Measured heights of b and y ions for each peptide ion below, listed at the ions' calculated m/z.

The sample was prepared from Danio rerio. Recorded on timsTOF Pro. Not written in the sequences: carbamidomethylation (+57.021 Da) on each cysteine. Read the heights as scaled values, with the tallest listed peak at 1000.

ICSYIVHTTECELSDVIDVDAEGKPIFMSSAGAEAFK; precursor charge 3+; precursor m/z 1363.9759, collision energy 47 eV
494.261 = 384 "y(4)"
622.320 = 252 "y(6)"
742.384 = 265 "y(14)++"
870.935 = 199 "y(17)++"
873.429 = 318 "b(7)"
974.476 = 258 "b(8)"
1010.971 = 305 "b(17)++"
1355.666 = 139 "y(13)"
1363.665 = 192 "y(26)++"
1364.597 = 1000 "b(11)"

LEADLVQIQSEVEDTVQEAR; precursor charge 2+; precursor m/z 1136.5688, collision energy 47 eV
246.156 = 463 "y(2)"
375.199 = 61 "y(3)"
429.198 = 140 "b(4)"
503.257 = 55 "y(4)"
542.282 = 378 "b(5)"
602.326 = 61 "y(5)"
641.350 = 1000 "b(6)"
703.373 = 134 "y(6)"
769.409 = 415 "b(7)"
818.400 = 55 "y(7)"
882.493 = 219 "b(8)"
947.443 = 146 "y(8)"
1010.552 = 207 "b(9)"
1046.511 = 159 "y(9)"
1097.584 = 128 "b(10)"
1175.554 = 73 "y(10)"
1226.626 = 232 "b(11)"
1262.586 = 122 "y(11)"
1325.695 = 55 "b(12)"
1390.645 = 152 "y(12)"
1503.729 = 55 "y(13)"
1631.787 = 55 "y(14)"

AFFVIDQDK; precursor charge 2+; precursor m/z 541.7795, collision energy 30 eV
219.113 = 117 "b(2)"
262.140 = 92 "y(2)"
366.181 = 205 "b(3)"
390.198 = 156 "y(3)"
465.250 = 56 "b(4)"
505.225 = 798 "y(4)"
578.334 = 54 "b(5)"
618.309 = 177 "y(5)"
717.378 = 1000 "y(6)"
864.446 = 438 "y(7)"
1011.515 = 46 "y(8)"

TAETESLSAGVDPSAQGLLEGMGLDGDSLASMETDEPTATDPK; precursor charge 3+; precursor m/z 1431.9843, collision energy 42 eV
244.166 = 825 "y(2)"
266.142 = 663 "y(5)++"
359.193 = 663 "y(3)"
403.182 = 312 "b(4)"
460.240 = 112 "y(4)"
531.277 = 375 "y(5)"
532.225 = 475 "b(5)"
619.257 = 600 "b(6)"
729.378 = 663 "y(7)"
732.341 = 450 "b(7)"
803.369 = 375 "y(15)++"
819.373 = 413 "b(8)"
846.885 = 438 "y(16)++"
858.420 = 375 "y(8)"
890.410 = 462 "b(9)"
932.909 = 1000 "y(18)++"
947.432 = 238 "b(10)"
973.447 = 162 "y(9)"
1046.500 = 650 "b(11)"
1046.965 = 625 "y(20)++"
1074.495 = 462 "y(10)"
1075.476 = 575 "y(21)++"
1140.996 = 325 "y(22)++"
1161.527 = 300 "b(12)"
1169.507 = 475 "y(23)++"
1203.538 = 325 "y(11)"
1234.028 = 450 "y(24)++"
1345.612 = 137 "b(14)"
1416.649 = 250 "b(15)"
1421.610 = 300 "y(13)"
1492.647 = 112 "y(14)"
1518.687 = 112 "y(30)++"
1567.213 = 350 "y(31)++"

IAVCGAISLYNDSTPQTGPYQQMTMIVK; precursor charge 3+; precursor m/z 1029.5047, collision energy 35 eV
185.128 = 263 "b(2)"
246.181 = 447 "y(2)"
359.265 = 895 "y(3)"
444.228 = 158 "b(4)"
489.759 = 697 "y(8)++"
490.306 = 290 "y(4)"
501.249 = 263 "b(5)"
572.286 = 421 "b(6)"
591.353 = 263 "y(5)"
619.817 = 684 "y(10)++"
648.328 = 500 "y(11)++"
685.370 = 579 "b(7)"
698.852 = 1000 "y(12)++"
722.394 = 592 "y(6)"
772.402 = 631 "b(8)"
811.407 = 263 "y(14)++"
850.453 = 434 "y(7)"
861.931 = 487 "y(15)++"
885.486 = 118 "b(9)"
905.447 = 710 "y(16)++"
1019.982 = 803 "y(18)++"
1048.550 = 579 "b(10)"
1101.514 = 395 "y(19)++"
1158.056 = 395 "y(20)++"
1162.593 = 118 "b(11)"
1201.572 = 460 "y(21)++"
1295.649 = 118 "y(11)"
1364.651 = 118 "b(13)"
1465.699 = 263 "b(14)"

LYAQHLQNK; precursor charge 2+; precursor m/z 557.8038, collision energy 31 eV
261.156 = 366 "y(2)"
277.155 = 527 "b(2)"
348.192 = 482 "b(3)"
389.214 = 741 "y(3)"
476.250 = 286 "b(4)"
502.298 = 1000 "y(4)"
613.309 = 339 "b(5)"
639.357 = 821 "y(5)"
726.393 = 188 "b(6)"
767.416 = 170 "y(6)"
838.453 = 312 "y(7)"
854.452 = 170 "b(7)"
1001.516 = 303 "y(8)"

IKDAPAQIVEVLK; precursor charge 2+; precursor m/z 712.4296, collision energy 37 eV
242.186 = 191 "b(2)"
260.197 = 1000 "y(2)"
357.213 = 988 "b(3)"
359.265 = 272 "y(3)"
428.250 = 734 "b(4)"
488.308 = 382 "y(4)"
525.303 = 110 "b(5)"
587.376 = 254 "y(5)"
596.340 = 225 "b(6)"
700.460 = 688 "y(6)"
724.399 = 243 "b(7)"
828.519 = 266 "y(7)"
837.483 = 121 "b(8)"
899.556 = 197 "y(8)"
936.551 = 208 "b(9)"
996.609 = 185 "y(9)"
1065.594 = 127 "b(10)"
1067.646 = 416 "y(10)"
1164.662 = 399 "b(11)"
1182.673 = 306 "y(11)"
1277.746 = 52 "b(12)"
1310.768 = 58 "y(12)"

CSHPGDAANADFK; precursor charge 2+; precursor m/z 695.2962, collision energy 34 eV
294.181 = 442 "y(2)"
385.129 = 604 "b(3)"
594.288 = 302 "y(5)"
654.230 = 977 "b(6)"
725.267 = 884 "b(7)"
908.411 = 233 "y(9)"
910.347 = 1000 "b(9)"
1005.464 = 233 "y(10)"
1096.411 = 442 "b(11)"

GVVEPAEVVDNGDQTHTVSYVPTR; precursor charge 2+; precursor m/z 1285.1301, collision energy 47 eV
373.219 = 767 "y(3)"
385.208 = 967 "b(4)"
472.288 = 767 "y(4)"
553.298 = 183 "b(6)"
635.351 = 400 "y(5)"
722.383 = 783 "y(6)"
781.409 = 150 "b(8)"
821.452 = 1000 "y(7)"
922.499 = 350 "y(8)"
995.504 = 417 "b(10)"
1109.547 = 433 "b(11)"
1288.664 = 167 "y(11)"